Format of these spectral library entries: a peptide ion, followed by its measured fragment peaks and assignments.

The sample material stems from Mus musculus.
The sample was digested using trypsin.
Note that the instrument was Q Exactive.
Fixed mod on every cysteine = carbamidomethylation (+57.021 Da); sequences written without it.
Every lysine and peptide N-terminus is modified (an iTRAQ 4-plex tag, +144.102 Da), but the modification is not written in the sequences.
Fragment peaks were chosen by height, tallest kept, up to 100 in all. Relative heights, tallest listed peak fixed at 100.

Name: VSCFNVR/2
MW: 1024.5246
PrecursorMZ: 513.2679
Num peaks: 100
102.055 4
110.071 39
112.087 5 imm(R-NH3)
120.081 18 imm(F)
136.076 10
143.118 5
144.106 5
145.108 60 cleaved tag
145.113 11
158.092 13 y1-NH3
159.091 4
163.118 11
175.119 56 y1
188.150 6
216.145 9
216.182 8 a1
228.182 8
230.197 7
232.141 4
244.177 7 b1
246.156 6
248.070 4
249.134 30
255.143 4
257.161 4 y2-NH3
258.192 10
259.152 9
260.136 6
272.172 21
277.129 41
291.215 100
292.178 6
301.199 4
301.235 7
308.172 6
317.157 5
320.172 10
329.231 24
362.252 23
371.204 5 y3-NH3
372.237 4
388.196 6
390.709 6
392.156 56
400.232 5
402.246 5
404.298 12
407.205 19
414.320 8
420.256 5
422.255 11
435.197 4
438.283 19
442.314 18
449.284 41
463.193 30
466.241 5
480.257 13
485.320 11
490.242 10
491.239 9 b3
503.770 4
504.776 4
508.253 6
509.181 5
517.305 4
519.308 48
525.317 11
535.301 6 y4
537.240 9
562.369 14
567.327 5
576.332 6
586.333 7
603.299 8
620.356 26
628.413 5
632.315 4
633.406 17
638.309 6 b4
638.399 6
650.325 4
654.358 14
695.331 9 y5
716.386 5
724.413 7
735.382 11
748.438 7
752.351 15 b5
766.458 5
767.358 6
767.445 5
782.361 75 y6
810.344 7
863.405 4
864.448 7
880.443 11
880.502 13
881.421 76
882.444 41
Confidence: near certain, 99%

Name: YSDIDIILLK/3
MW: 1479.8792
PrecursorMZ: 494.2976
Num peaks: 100
102.055 4
104.053 4
110.071 20
120.081 50
130.065 9
133.043 4
136.076 12 imm(Y)
145.108 20 cleaved tag
149.616 4
149.639 5
149.648 3
158.092 3
159.092 15
169.097 3
169.133 3
175.119 13
181.097 3
183.112 3
183.149 11
187.086 3
197.128 3
199.180 4
201.123 4
211.144 7
212.102 3
215.138 3
217.133 4
221.128 10
228.183 7
246.157 4
246.194 4
258.193 4
270.153 3
276.149 3
288.203 4
290.214 3
291.215 100 y1
292.698 4
301.199 7
308.172 4 b1
341.229 4
345.225 6
371.277 3
384.212 3
388.269 4
389.148 3
390.283 5
393.265 3
401.287 3
402.248 5
404.299 35 y2
416.263 3
422.255 30
432.697 3
450.247 3
450.286 4
462.280 5
464.297 3
470.273 9
471.308 3
476.299 3
485.321 6
491.331 14
492.294 9
501.316 3
510.232 15 b3
517.382 14 y3
518.275 3
533.314 7
534.281 3
535.340 3 y8-NH3++
552.259 7
569.323 13
571.321 5
577.322 3
584.387 6
598.317 3
599.315 49
604.415 7
605.316 9
611.372 4
613.379 6
615.397 7
617.353 5
623.315 5 b4
628.413 3
630.469 4 y4
639.365 5
661.306 4
670.372 13
684.406 4
699.457 6
701.469 7
712.399 26
718.398 3
736.339 3
738.343 41 b5
811.465 5
851.426 8 b6
894.508 4
Confidence: near certain, 99%

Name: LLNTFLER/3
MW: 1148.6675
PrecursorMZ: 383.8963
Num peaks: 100
102.055 3 imm(E)
110.071 10
111.055 2
112.076 4
112.087 4 imm(R-NH3)
120.081 100 imm(F)
125.071 3
129.054 2
130.098 2
136.039 4
136.075 10
137.096 2
143.081 2
143.102 2
143.109 2
145.108 17 cleaved tag
145.114 4
146.060 3
146.096 3
153.066 4
153.101 2
154.047 20
154.061 4
156.054 4
158.092 11 y1-NH3
159.091 3
166.086 2
170.092 2
171.075 2
172.071 2
175.119 58 y1
183.102 2
183.113 2
184.112 2
186.091 5
191.081 2
198.588 2
199.181 2
202.131 2
203.117 2
215.139 8 int(LE-CO)
221.128 6
226.118 2
227.102 3
230.198 10 a1
232.141 2
233.164 5
243.133 6 int(LE)
244.179 2
248.174 2
250.080 2
252.098 4
258.193 24 b1
259.144 5
262.172 4
265.119 2
266.050 3
267.126 2
269.124 10
270.684 5
281.057 6
286.152 4 y2-H2O
287.135 9 y2-NH3
291.214 20
292.177 2
304.161 27 y2
307.115 3
319.173 5
322.209 2
323.147 2
339.681 2
340.131 2
348.215 2
353.091 9
356.245 2
363.215 5
366.121 4
371.277 14 b2
377.193 2
382.208 5
388.303 5
400.218 6 y3-NH3
404.266 2
404.299 9
414.249 2
417.245 55 y3
432.257 6
440.297 2
457.325 5 a3
476.301 3
485.320 24 b3
525.350 3
542.343 3
545.340 3
558.374 2 a4
564.314 15 y4
568.357 9 b4-H2O
574.044 2
586.367 4 b4
695.201 2
Confidence: near certain, 99%

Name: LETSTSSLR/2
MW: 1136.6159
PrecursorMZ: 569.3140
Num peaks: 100
101.071 6
110.071 22
120.081 4
136.076 12
144.106 5
145.108 55 cleaved tag
145.114 13
156.076 4
158.092 14 y1-NH3
163.118 12
173.129 4
175.119 68 y1
188.151 8
201.124 6
213.087 4
216.145 13
218.161 5
226.119 7
228.183 6
230.198 15 a1
232.140 11
243.134 4
246.156 6
258.192 31 b1
260.136 5
271.176 6 y2-NH3
272.171 4
273.168 7
282.168 10
287.183 15
291.215 58
301.200 9
310.141 4
312.191 5
323.217 9
329.230 9
337.216 10
345.225 5
357.262 12
358.258 8
362.251 7
367.708 6
372.273 6
373.219 42
376.267 4
378.247 4
386.252 39
387.210 4
387.236 9 b2
388.267 4
390.283 5
400.266 12
428.270 6
429.293 6
432.229 6
447.305 26
453.246 4
456.288 5
457.253 9
457.289 100
467.748 4
488.285 5 b3
489.241 8
507.280 10
518.310 4
526.310 17
537.326 8
546.373 15
551.304 4
555.362 7
560.311 7 precursor-H2O++
563.315 8 y5
575.317 5 b4
606.349 9
620.338 5
645.442 6
650.348 14 y6
657.366 4
665.325 4
682.353 13
707.366 5
751.394 35 y7
759.436 6
770.450 4
814.406 6
832.416 4 b7-H2O
857.484 5
858.498 11
862.427 8 y8-H2O
863.444 8
867.504 5
880.435 57 y8
895.435 4
923.493 6
929.543 5
949.492 6
975.508 8
978.536 5
993.521 84
995.560 36
Confidence: near certain, 99%

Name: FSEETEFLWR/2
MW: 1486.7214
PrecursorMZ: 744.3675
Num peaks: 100
101.071 3
102.055 5 imm(E)
110.071 10
120.081 23 imm(F)
129.066 12
136.076 11
145.109 35 cleaved tag
157.108 3 y1-H2O
158.092 9 y1-NH3
159.092 20 imm(W)
161.104 4
163.119 4
171.120 3
175.119 51 y1
183.149 5
189.087 3
190.053 3
195.076 3
197.128 3
207.112 3
212.103 18
213.087 5
217.081 3
223.071 4
226.118 3
227.102 3
228.134 4
229.119 5
231.097 6
231.112 5
240.098 100
246.157 3
249.123 3
258.194 4
259.107 3
259.152 5
264.181 10 a1
274.151 3
277.118 6
288.203 3
291.214 19
292.178 11 b1
294.145 6
299.150 4
300.169 4
311.171 6
322.138 6
327.146 5
329.231 5
339.166 39
342.128 4
344.171 16 y2-NH3
346.124 3 int(SEE)
361.198 10 y2
378.166 6 int(TEF)
379.210 3 b2
390.284 3
416.226 6
428.299 5
430.241 3
451.184 7
468.210 20
469.254 3
474.283 4 y3
480.258 4 a3
487.265 13
508.253 7 b3
534.999 3
542.343 9
558.201 3
572.314 3
575.275 3
609.299 3 a4
621.350 20 y4
629.355 4
637.294 16 b4
645.348 3
705.271 3
706.296 3
713.328 3
720.338 6 b5-H2O
723.288 4
729.358 3
735.366 4 precursor-H2O++
738.343 8 b5
750.390 5 y5
821.400 3
839.394 3 a6
849.372 4 b6-H2O
851.441 15 y6
860.425 4
867.385 19 b6
947.462 6
980.485 20 y7
1014.456 7 b7
1109.518 10 y8
1196.556 45 y9
1299.608 3
1325.608 8
1343.624 68
Confidence: near certain, 99%

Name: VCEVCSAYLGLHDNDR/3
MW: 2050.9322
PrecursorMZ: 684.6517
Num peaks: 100
101.071 6
110.071 49 imm(H)
120.081 10
133.043 18 imm(C(cam))
136.076 97 imm(Y)
145.108 58 cleaved tag
145.114 11
158.092 14 y1-NH3
163.119 17
170.045 6
175.119 100 y1
187.071 6
216.182 11 a1
230.198 14
244.177 17 b1
246.156 8
249.160 7
253.093 14 int(HD)
258.193 24
260.135 11
274.152 10
290.081 10 int(CE)
291.214 42
302.666 18
308.173 12 int(GLH)
316.664 15
322.187 25
328.641 38 y5++
340.149 8
341.017 16
345.225 9
351.173 9
355.069 11
356.192 9
359.028 17
373.220 36
378.247 8
385.684 12
386.253 6
389.148 11 int(CEV)
394.690 8
402.246 13
404.186 42 y3
413.694 8 y7++
423.200 7 int(GLHD)
444.257 10
448.215 12
451.244 10
465.279 7
482.163 13 int(HDND)
505.258 13 a3
506.310 7
508.289 8
519.215 36 y4
533.251 82 b3
534.305 9
536.284 22
564.331 10
586.308 37
604.323 9 a4
605.345 7
629.335 14
632.320 77 b4
652.268 7
652.785 12
656.274 37 y5
667.323 11
674.366 6
682.317 10
701.342 27
724.343 12
763.358 12
764.359 15 a5
769.360 15 y6
792.352 22 b5
810.399 8
815.400 7
826.380 86 y7
834.396 22
838.388 31
851.388 8 a6
861.371 34 b6-H2O
872.422 26
879.380 22 b6
884.374 6
922.434 7 y8-NH3
932.407 33 b7-H2O
937.454 9
938.460 11
939.465 50 y8
950.418 23 b7
963.437 16
983.460 12
1000.480 16
1102.527 16 y9
1110.504 36
1113.470 8
1160.453 7
1223.585 36
1260.604 8 y11
Confidence: near certain, 98%